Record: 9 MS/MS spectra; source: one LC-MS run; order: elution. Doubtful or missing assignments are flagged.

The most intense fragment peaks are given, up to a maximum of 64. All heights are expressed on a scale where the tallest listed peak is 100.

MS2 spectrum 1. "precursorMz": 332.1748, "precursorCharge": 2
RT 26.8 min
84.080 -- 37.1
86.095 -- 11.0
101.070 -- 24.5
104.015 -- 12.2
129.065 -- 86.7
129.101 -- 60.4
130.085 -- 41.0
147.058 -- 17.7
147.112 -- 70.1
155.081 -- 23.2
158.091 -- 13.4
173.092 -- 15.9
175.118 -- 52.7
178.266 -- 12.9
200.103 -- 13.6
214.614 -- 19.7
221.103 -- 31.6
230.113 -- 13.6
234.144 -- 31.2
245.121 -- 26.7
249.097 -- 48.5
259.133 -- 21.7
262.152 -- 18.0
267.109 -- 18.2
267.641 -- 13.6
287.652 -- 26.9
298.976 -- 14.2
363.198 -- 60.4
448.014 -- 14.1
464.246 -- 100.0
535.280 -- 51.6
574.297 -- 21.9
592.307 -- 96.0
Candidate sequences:
#1 AGATTSR 99%
Peak assignments:
84.080 -- 37.1 "none"
86.095 -- 11.0 "none"
101.070 -- 24.5 "a(2)"
104.015 -- 12.2 "none"
129.065 -- 86.7 "b(2)"
129.101 -- 60.4 "none"
130.085 -- 41.0 "none"
147.058 -- 17.7 "none"
147.112 -- 70.1 "none"
155.081 -- 23.2 "int. AT-H2O"
158.091 -- 13.4 "y(1)-NH3"
173.092 -- 15.9 "int. AT"
175.118 -- 52.7 "y(1)"
178.266 -- 12.9 "none"
200.103 -- 13.6 "b(3)"
214.614 -- 19.7 "none"
221.103 -- 31.6 "none"
230.113 -- 13.6 "int. GAT"
234.144 -- 31.2 "none"
245.121 -- 26.7 "y(2)-NH3"
249.097 -- 48.5 "none"
259.133 -- 21.7 "none"
262.152 -- 18.0 "y(2)"
267.109 -- 18.2 "none"
267.641 -- 13.6 "none"
287.652 -- 26.9 "y(6)-H2O^2+"
298.976 -- 14.2 "none"
363.198 -- 60.4 "y(3)"
448.014 -- 14.1 "none"
464.246 -- 100.0 "y(4)"
535.280 -- 51.6 "y(5)"
574.297 -- 21.9 "y(6)-H2O"
592.307 -- 96.0 "y(6)"

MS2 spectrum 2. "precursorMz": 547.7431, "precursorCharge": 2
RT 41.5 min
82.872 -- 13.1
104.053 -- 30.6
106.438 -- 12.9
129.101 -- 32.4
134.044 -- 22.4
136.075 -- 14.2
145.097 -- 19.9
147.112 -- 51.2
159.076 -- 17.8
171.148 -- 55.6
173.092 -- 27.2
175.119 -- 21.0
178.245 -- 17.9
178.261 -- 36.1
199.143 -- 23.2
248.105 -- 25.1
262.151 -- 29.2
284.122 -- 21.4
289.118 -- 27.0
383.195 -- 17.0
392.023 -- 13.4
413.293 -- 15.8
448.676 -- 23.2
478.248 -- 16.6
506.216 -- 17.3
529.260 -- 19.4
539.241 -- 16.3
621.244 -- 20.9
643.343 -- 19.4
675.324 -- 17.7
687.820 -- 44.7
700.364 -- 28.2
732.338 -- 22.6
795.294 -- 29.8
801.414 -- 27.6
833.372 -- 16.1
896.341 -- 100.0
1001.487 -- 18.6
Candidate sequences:
#1 VVTC[+71.0371]DEDSR 90%
Peak assignments:
82.872 -- 13.1 "none"
104.053 -- 30.6 "none"
106.438 -- 12.9 "none"
129.101 -- 32.4 "none"
134.044 -- 22.4 "none"
136.075 -- 14.2 "none"
145.097 -- 19.9 "none"
147.112 -- 51.2 "none"
159.076 -- 17.8 "none"
171.148 -- 55.6 "a(2)"
173.092 -- 27.2 "none"
175.119 -- 21.0 "y(1)"
178.245 -- 17.9 "none"
178.261 -- 36.1 "none"
199.143 -- 23.2 "b(2)"
248.105 -- 25.1 "none"
262.151 -- 29.2 "y(2)"
284.122 -- 21.4 "none"
289.118 -- 27.0 "none"
383.195 -- 17.0 "none"
392.023 -- 13.4 "none"
413.293 -- 15.8 "none"
448.676 -- 23.2 "y(7)^2+"
478.248 -- 16.6 "none"
506.216 -- 17.3 "y(4)"
529.260 -- 19.4 "none"
539.241 -- 16.3 "none"
621.244 -- 20.9 "y(5)"
643.343 -- 19.4 "none"
675.324 -- 17.7 "none"
687.820 -- 44.7 "none"
700.364 -- 28.2 "none"
732.338 -- 22.6 "none"
795.294 -- 29.8 "y(6)"
801.414 -- 27.6 "none"
833.372 -- 16.1 "none"
896.341 -- 100.0 "y(7)"
1001.487 -- 18.6 "none"

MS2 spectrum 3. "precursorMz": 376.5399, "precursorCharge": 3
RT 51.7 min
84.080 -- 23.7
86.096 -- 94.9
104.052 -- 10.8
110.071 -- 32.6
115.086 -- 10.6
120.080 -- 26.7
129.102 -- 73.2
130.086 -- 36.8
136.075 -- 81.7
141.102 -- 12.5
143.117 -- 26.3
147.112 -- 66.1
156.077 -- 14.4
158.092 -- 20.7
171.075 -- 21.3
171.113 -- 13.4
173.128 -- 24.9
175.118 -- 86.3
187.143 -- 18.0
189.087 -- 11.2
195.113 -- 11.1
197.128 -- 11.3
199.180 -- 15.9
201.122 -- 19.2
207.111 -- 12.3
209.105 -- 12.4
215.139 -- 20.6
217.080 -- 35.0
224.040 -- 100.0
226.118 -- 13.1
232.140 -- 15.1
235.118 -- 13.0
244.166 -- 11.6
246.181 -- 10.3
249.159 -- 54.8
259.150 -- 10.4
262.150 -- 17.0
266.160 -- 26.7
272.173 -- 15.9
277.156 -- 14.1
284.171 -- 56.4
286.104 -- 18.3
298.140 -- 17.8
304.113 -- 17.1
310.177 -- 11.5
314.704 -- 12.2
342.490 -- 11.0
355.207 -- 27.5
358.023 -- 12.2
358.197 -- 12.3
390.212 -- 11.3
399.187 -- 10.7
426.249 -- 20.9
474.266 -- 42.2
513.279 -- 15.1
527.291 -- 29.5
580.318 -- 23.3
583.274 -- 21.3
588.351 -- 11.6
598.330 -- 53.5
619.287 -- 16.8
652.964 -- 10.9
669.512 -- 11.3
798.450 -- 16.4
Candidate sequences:
#1 ITDSIATAAHK 99%
Peak assignments:
84.080 -- 23.7 "immonium K-NH3"
86.096 -- 94.9 "immonium L/I"
104.052 -- 10.8 "none"
110.071 -- 32.6 "immonium H"
115.086 -- 10.6 "none"
120.080 -- 26.7 "none"
129.102 -- 73.2 "y(1)-H2O"
130.086 -- 36.8 "y(1)-NH3"
136.075 -- 81.7 "none"
141.102 -- 12.5 "none"
143.117 -- 26.3 "none"
147.112 -- 66.1 "y(1)"
156.077 -- 14.4 "none"
158.092 -- 20.7 "none"
171.075 -- 21.3 "none"
171.113 -- 13.4 "none"
173.128 -- 24.9 "none"
175.118 -- 86.3 "none"
187.143 -- 18.0 "a(2)"
189.087 -- 11.2 "none"
195.113 -- 11.1 "none"
197.128 -- 11.3 "b(2)-H2O"
199.180 -- 15.9 "none"
201.122 -- 19.2 "none"
207.111 -- 12.3 "none"
209.105 -- 12.4 "none"
215.139 -- 20.6 "b(2)"
217.080 -- 35.0 "none"
224.040 -- 100.0 "none"
226.118 -- 13.1 "none"
232.140 -- 15.1 "none"
235.118 -- 13.0 "none"
244.166 -- 11.6 "none"
246.181 -- 10.3 "none"
249.159 -- 54.8 "none"
259.150 -- 10.4 "none"
262.150 -- 17.0 "none"
266.160 -- 26.7 "y(2)-H2O"
272.173 -- 15.9 "none"
277.156 -- 14.1 "none"
284.171 -- 56.4 "y(2)"
286.104 -- 18.3 "int. TDS-H2O"
298.140 -- 17.8 "none"
304.113 -- 17.1 "int. TDS"
310.177 -- 11.5 "none"
314.704 -- 12.2 "none"
342.490 -- 11.0 "none"
355.207 -- 27.5 "y(3)"
358.023 -- 12.2 "none"
358.197 -- 12.3 "none"
390.212 -- 11.3 "none"
399.187 -- 10.7 "b(4)-H2O"
426.249 -- 20.9 "y(4)"
474.266 -- 42.2 "none"
513.279 -- 15.1 "none"
527.291 -- 29.5 "y(5)"
580.318 -- 23.3 "y(6)-H2O"
583.274 -- 21.3 "none"
588.351 -- 11.6 "none"
598.330 -- 53.5 "y(6)"
619.287 -- 16.8 "none"
652.964 -- 10.9 "none"
669.512 -- 11.3 "none"
798.450 -- 16.4 "y(8)"

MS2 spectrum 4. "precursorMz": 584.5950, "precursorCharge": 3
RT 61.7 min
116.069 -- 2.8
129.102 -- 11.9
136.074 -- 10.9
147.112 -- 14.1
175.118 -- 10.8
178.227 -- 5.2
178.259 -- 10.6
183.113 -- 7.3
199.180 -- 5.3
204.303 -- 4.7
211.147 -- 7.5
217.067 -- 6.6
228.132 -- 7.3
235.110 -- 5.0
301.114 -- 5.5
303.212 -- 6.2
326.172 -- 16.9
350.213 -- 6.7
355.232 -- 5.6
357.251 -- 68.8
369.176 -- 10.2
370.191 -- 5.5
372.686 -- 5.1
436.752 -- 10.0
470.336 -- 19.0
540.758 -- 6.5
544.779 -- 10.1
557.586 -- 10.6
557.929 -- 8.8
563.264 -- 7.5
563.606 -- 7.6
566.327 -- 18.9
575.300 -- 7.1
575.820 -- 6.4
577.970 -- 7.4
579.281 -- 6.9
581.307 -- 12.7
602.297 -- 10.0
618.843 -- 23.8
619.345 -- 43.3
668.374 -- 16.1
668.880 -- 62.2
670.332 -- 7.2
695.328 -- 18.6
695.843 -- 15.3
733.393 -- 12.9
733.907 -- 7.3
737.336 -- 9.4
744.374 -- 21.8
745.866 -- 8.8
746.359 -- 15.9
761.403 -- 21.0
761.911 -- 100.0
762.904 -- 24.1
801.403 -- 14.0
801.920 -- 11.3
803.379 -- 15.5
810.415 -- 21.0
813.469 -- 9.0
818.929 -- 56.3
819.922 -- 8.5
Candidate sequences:
#1 M[+15.9949]NTWDTDKYYDRK 90%
Peak assignments:
116.069 -- 2.8 "none"
129.102 -- 11.9 "y(1)-H2O"
136.074 -- 10.9 "immonium Y"
147.112 -- 14.1 "y(1)"
175.118 -- 10.8 "none"
178.227 -- 5.2 "none"
178.259 -- 10.6 "none"
183.113 -- 7.3 "none"
199.180 -- 5.3 "none"
204.303 -- 4.7 "none"
211.147 -- 7.5 "none"
217.067 -- 6.6 "none"
228.132 -- 7.3 "none"
235.110 -- 5.0 "none"
301.114 -- 5.5 "none"
303.212 -- 6.2 "y(2)"
326.172 -- 16.9 "none"
350.213 -- 6.7 "none"
355.232 -- 5.6 "none"
357.251 -- 68.8 "none"
369.176 -- 10.2 "none"
370.191 -- 5.5 "none"
372.686 -- 5.1 "y(5)^2+"
436.752 -- 10.0 "none"
470.336 -- 19.0 "none"
540.758 -- 6.5 "none"
544.779 -- 10.1 "y(8)^2+"
557.586 -- 10.6 "none"
557.929 -- 8.8 "none"
563.264 -- 7.5 "parent-CH4SO^3+"
563.606 -- 7.6 "none"
566.327 -- 18.9 "none"
575.300 -- 7.1 "none"
575.820 -- 6.4 "none"
577.970 -- 7.4 "none"
579.281 -- 6.9 "none"
581.307 -- 12.7 "y(4)"
602.297 -- 10.0 "y(9)^2+"
618.843 -- 23.8 "none"
619.345 -- 43.3 "none"
668.374 -- 16.1 "none"
668.880 -- 62.2 "none"
670.332 -- 7.2 "none"
695.328 -- 18.6 "y(10)^2+"
695.843 -- 15.3 "none"
733.393 -- 12.9 "none"
733.907 -- 7.3 "none"
737.336 -- 9.4 "y(11)-NH3^2+"
744.374 -- 21.8 "y(5)"
745.866 -- 8.8 "none"
746.359 -- 15.9 "none"
761.403 -- 21.0 "none"
761.911 -- 100.0 "none"
762.904 -- 24.1 "none"
801.403 -- 14.0 "none"
801.920 -- 11.3 "none"
803.379 -- 15.5 "none"
810.415 -- 21.0 "none"
813.469 -- 9.0 "none"
818.929 -- 56.3 "none"
819.922 -- 8.5 "none"

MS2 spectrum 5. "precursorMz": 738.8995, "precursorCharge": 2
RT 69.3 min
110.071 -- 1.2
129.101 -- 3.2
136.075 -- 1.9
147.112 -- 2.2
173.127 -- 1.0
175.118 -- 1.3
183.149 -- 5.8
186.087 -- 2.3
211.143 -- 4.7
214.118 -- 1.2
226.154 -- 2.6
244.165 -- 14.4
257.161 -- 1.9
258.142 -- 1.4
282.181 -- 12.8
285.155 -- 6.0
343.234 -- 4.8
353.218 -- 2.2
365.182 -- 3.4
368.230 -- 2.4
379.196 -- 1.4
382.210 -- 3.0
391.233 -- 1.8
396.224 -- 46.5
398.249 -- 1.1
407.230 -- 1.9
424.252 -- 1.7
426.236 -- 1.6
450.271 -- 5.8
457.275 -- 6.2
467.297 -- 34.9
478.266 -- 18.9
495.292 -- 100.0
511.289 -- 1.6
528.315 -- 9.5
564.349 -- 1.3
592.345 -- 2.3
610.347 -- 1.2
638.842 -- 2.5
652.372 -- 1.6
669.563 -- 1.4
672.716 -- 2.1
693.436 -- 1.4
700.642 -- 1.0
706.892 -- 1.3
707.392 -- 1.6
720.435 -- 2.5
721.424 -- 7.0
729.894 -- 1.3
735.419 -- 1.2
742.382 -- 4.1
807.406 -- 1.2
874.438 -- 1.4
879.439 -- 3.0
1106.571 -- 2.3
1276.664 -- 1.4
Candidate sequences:
#1 TVGIGGLHPDNIQR 90%
Peak assignments:
110.071 -- 1.2 "immonium H"
129.101 -- 3.2 "none"
136.075 -- 1.9 "none"
147.112 -- 2.2 "none"
173.127 -- 1.0 "a(2)"
175.118 -- 1.3 "y(1)"
183.149 -- 5.8 "none"
186.087 -- 2.3 "none"
211.143 -- 4.7 "none"
214.118 -- 1.2 "none"
226.154 -- 2.6 "none"
244.165 -- 14.4 "none"
257.161 -- 1.9 "none"
258.142 -- 1.4 "b(3)"
282.181 -- 12.8 "none"
285.155 -- 6.0 "none"
343.234 -- 4.8 "none"
353.218 -- 2.2 "b(4)-H2O"
365.182 -- 3.4 "none"
368.230 -- 2.4 "none"
379.196 -- 1.4 "none"
382.210 -- 3.0 "none"
391.233 -- 1.8 "none"
396.224 -- 46.5 "none"
398.249 -- 1.1 "y(3)-H2O"
407.230 -- 1.9 "none"
424.252 -- 1.7 "none"
426.236 -- 1.6 "none"
450.271 -- 5.8 "none"
457.275 -- 6.2 "none"
467.297 -- 34.9 "none"
478.266 -- 18.9 "none"
495.292 -- 100.0 "none"
511.289 -- 1.6 "none"
528.315 -- 9.5 "none"
564.349 -- 1.3 "none"
592.345 -- 2.3 "none"
610.347 -- 1.2 "none"
638.842 -- 2.5 "y(12)^2+"
652.372 -- 1.6 "none"
669.563 -- 1.4 "none"
672.716 -- 2.1 "none"
693.436 -- 1.4 "none"
700.642 -- 1.0 "none"
706.892 -- 1.3 "none"
707.392 -- 1.6 "none"
720.435 -- 2.5 "none"
721.424 -- 7.0 "none"
729.894 -- 1.3 "parent-H2O^2+"
735.419 -- 1.2 "b(8)"
742.382 -- 4.1 "y(6)"
807.406 -- 1.2 "none"
874.438 -- 1.4 "none"
879.439 -- 3.0 "y(7)"
1106.571 -- 2.3 "y(10)"
1276.664 -- 1.4 "y(12)"

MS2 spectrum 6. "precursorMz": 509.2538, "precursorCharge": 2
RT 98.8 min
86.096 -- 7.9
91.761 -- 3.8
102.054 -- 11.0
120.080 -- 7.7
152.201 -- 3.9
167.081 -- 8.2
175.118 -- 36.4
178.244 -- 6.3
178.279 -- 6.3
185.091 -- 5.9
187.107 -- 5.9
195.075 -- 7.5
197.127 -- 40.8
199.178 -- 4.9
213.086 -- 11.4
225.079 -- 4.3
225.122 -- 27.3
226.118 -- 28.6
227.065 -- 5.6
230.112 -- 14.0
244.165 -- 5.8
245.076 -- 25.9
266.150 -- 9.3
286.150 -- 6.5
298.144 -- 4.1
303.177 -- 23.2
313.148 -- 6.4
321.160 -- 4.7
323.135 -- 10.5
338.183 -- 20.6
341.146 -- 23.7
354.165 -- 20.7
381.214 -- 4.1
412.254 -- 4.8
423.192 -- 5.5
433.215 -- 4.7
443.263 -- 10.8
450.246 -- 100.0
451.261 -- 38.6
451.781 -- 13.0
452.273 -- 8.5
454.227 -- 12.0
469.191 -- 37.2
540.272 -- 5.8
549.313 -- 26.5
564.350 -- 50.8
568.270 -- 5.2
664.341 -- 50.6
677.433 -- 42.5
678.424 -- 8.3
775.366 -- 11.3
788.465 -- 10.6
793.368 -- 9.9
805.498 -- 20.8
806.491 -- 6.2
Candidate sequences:
#1 [-17.0265]-QLEDVFQR 99%
Peak assignments:
86.096 -- 7.9 "immonium L/I"
91.761 -- 3.8 "none"
102.054 -- 11.0 "immonium E"
120.080 -- 7.7 "immonium F"
152.201 -- 3.9 "none"
167.081 -- 8.2 "none"
175.118 -- 36.4 "y(1)"
178.244 -- 6.3 "none"
178.279 -- 6.3 "none"
185.091 -- 5.9 "none"
187.107 -- 5.9 "none"
195.075 -- 7.5 "none"
197.127 -- 40.8 "a(2)"
199.178 -- 4.9 "none"
213.086 -- 11.4 "none"
225.079 -- 4.3 "none"
225.122 -- 27.3 "b(2)"
226.118 -- 28.6 "none"
227.065 -- 5.6 "int. ED-H2O"
230.112 -- 14.0 "none"
244.165 -- 5.8 "none"
245.076 -- 25.9 "int. ED"
266.150 -- 9.3 "none"
286.150 -- 6.5 "y(2)-NH3"
298.144 -- 4.1 "none"
303.177 -- 23.2 "y(2)"
313.148 -- 6.4 "none"
321.160 -- 4.7 "none"
323.135 -- 10.5 "none"
338.183 -- 20.6 "none"
341.146 -- 23.7 "none"
354.165 -- 20.7 "b(3)"
381.214 -- 4.1 "none"
412.254 -- 4.8 "none"
423.192 -- 5.5 "none"
433.215 -- 4.7 "y(3)-NH3"
443.263 -- 10.8 "none"
450.246 -- 100.0 "y(3)"
451.261 -- 38.6 "none"
451.781 -- 13.0 "none"
452.273 -- 8.5 "none"
454.227 -- 12.0 "none"
469.191 -- 37.2 "b(4)"
540.272 -- 5.8 "none"
549.313 -- 26.5 "y(4)"
564.350 -- 50.8 "none"
568.270 -- 5.2 "none"
664.341 -- 50.6 "y(5)"
677.433 -- 42.5 "none"
678.424 -- 8.3 "none"
775.366 -- 11.3 "y(6)-H2O"
788.465 -- 10.6 "none"
793.368 -- 9.9 "none"
805.498 -- 20.8 "none"
806.491 -- 6.2 "none"

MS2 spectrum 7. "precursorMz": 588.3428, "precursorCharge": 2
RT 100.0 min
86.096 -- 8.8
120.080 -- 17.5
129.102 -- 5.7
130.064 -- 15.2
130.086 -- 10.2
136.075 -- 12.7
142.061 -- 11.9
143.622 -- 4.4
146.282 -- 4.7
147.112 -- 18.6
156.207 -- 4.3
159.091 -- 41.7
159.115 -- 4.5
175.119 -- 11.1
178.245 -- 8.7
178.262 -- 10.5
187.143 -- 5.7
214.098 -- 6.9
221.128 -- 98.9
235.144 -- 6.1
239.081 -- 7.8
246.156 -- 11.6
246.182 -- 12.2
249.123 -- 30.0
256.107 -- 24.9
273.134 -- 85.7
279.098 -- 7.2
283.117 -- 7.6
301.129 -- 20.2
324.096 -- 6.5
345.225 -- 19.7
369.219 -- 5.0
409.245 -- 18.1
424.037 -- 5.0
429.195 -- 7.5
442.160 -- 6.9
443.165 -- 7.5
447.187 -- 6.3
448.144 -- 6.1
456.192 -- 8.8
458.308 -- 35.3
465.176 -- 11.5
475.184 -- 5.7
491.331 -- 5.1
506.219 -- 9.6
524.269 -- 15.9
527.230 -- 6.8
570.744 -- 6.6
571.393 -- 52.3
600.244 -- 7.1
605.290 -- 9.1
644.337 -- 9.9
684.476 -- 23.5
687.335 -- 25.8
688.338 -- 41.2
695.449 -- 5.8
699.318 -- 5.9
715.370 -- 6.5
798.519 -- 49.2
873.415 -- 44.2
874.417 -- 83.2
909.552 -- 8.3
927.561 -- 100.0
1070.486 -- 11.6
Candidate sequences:
#1 TFENLLLVAR 99%
Peak assignments:
86.096 -- 8.8 "immonium L/I"
120.080 -- 17.5 "immonium F"
129.102 -- 5.7 "none"
130.064 -- 15.2 "none"
130.086 -- 10.2 "none"
136.075 -- 12.7 "none"
142.061 -- 11.9 "none"
143.622 -- 4.4 "none"
146.282 -- 4.7 "none"
147.112 -- 18.6 "none"
156.207 -- 4.3 "none"
159.091 -- 41.7 "none"
159.115 -- 4.5 "none"
175.119 -- 11.1 "y(1)"
178.245 -- 8.7 "none"
178.262 -- 10.5 "none"
187.143 -- 5.7 "none"
214.098 -- 6.9 "none"
221.128 -- 98.9 "a(2)"
235.144 -- 6.1 "none"
239.081 -- 7.8 "none"
246.156 -- 11.6 "y(2)"
246.182 -- 12.2 "none"
249.123 -- 30.0 "b(2)"
256.107 -- 24.9 "none"
273.134 -- 85.7 "none"
279.098 -- 7.2 "none"
283.117 -- 7.6 "none"
301.129 -- 20.2 "none"
324.096 -- 6.5 "none"
345.225 -- 19.7 "y(3)"
369.219 -- 5.0 "none"
409.245 -- 18.1 "none"
424.037 -- 5.0 "none"
429.195 -- 7.5 "none"
442.160 -- 6.9 "none"
443.165 -- 7.5 "none"
447.187 -- 6.3 "none"
448.144 -- 6.1 "none"
456.192 -- 8.8 "none"
458.308 -- 35.3 "y(4)"
465.176 -- 11.5 "none"
475.184 -- 5.7 "b(4)-NH3"
491.331 -- 5.1 "none"
506.219 -- 9.6 "none"
524.269 -- 15.9 "none"
527.230 -- 6.8 "none"
570.744 -- 6.6 "none"
571.393 -- 52.3 "y(5)"
600.244 -- 7.1 "none"
605.290 -- 9.1 "b(5)"
644.337 -- 9.9 "none"
684.476 -- 23.5 "y(6)"
687.335 -- 25.8 "none"
688.338 -- 41.2 "none"
695.449 -- 5.8 "none"
699.318 -- 5.9 "none"
715.370 -- 6.5 "none"
798.519 -- 49.2 "y(7)"
873.415 -- 44.2 "none"
874.417 -- 83.2 "none"
909.552 -- 8.3 "y(8)-H2O"
927.561 -- 100.0 "y(8)"
1070.486 -- 11.6 "none"
Further peaks fit a co-eluting peptide: NWWYDYVK, 2+, precursor 587.27. Ions: 147.112 y(1), 246.182 y(2), 301.129 b(2), 409.245 y(3), 524.269 y(4), 687.335 y(5), 873.415 y(6)

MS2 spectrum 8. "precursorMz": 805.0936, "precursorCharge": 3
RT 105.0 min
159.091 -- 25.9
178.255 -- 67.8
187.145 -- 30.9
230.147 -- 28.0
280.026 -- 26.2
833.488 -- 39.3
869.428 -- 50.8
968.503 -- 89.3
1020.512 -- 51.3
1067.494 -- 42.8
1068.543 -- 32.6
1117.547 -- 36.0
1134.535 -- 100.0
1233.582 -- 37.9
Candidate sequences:
#1 VAQQVVDEVVLVNTDEIC[+71.0371]AAVK 60%
#2 none of these 40%
Peak assignments:
159.091 -- 25.9 "none"
178.255 -- 67.8 "none"
187.145 -- 30.9 "none"
230.147 -- 28.0 "none"
280.026 -- 26.2 "none"
833.488 -- 39.3 "none"
869.428 -- 50.8 "b(8)"
968.503 -- 89.3 "b(9)"
1020.512 -- 51.3 "y(9)"
1067.494 -- 42.8 "none"
1068.543 -- 32.6 "none"
1117.547 -- 36.0 "none"
1134.535 -- 100.0 "y(10)"
1233.582 -- 37.9 "none"

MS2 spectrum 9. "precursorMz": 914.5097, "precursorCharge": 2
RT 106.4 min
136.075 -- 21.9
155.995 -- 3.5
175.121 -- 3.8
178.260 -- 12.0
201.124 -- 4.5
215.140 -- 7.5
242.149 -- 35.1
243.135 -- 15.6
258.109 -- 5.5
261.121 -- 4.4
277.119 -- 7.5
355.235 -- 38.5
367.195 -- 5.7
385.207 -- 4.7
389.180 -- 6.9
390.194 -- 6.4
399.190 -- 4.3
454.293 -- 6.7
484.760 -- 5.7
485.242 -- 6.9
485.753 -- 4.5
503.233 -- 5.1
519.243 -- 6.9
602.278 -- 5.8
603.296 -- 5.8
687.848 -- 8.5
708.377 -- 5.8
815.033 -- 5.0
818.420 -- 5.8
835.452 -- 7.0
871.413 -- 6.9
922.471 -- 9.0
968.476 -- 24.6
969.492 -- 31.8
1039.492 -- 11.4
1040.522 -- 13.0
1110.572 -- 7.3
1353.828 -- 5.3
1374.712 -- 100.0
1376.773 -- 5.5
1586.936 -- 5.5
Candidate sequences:
#1 IQLVPQNISPWTYLR 90%
Peak assignments:
136.075 -- 21.9 "immonium Y"
155.995 -- 3.5 "none"
175.121 -- 3.8 "y(1)"
178.260 -- 12.0 "none"
201.124 -- 4.5 "int. IS"
215.140 -- 7.5 "none"
242.149 -- 35.1 "b(2)"
243.135 -- 15.6 "none"
258.109 -- 5.5 "none"
261.121 -- 4.4 "none"
277.119 -- 7.5 "none"
355.235 -- 38.5 "b(3)"
367.195 -- 5.7 "none"
385.207 -- 4.7 "none"
389.180 -- 6.9 "none"
390.194 -- 6.4 "none"
399.190 -- 4.3 "none"
454.293 -- 6.7 "none"
484.760 -- 5.7 "none"
485.242 -- 6.9 "none"
485.753 -- 4.5 "none"
503.233 -- 5.1 "none"
519.243 -- 6.9 "none"
602.278 -- 5.8 "none"
603.296 -- 5.8 "none"
687.848 -- 8.5 "none"
708.377 -- 5.8 "none"
815.033 -- 5.0 "none"
818.420 -- 5.8 "y(6)-NH3"
835.452 -- 7.0 "y(6)"
871.413 -- 6.9 "none"
922.471 -- 9.0 "y(7)"
968.476 -- 24.6 "none"
969.492 -- 31.8 "none"
1039.492 -- 11.4 "none"
1040.522 -- 13.0 "none"
1110.572 -- 7.3 "none"
1353.828 -- 5.3 "none"
1374.712 -- 100.0 "y(11)"
1376.773 -- 5.5 "none"
1586.936 -- 5.5 "none"

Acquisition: Conditions of this sample: organism: Saccharomyces cerevisiae. Cleaved with trypsin. These are HCD spectra.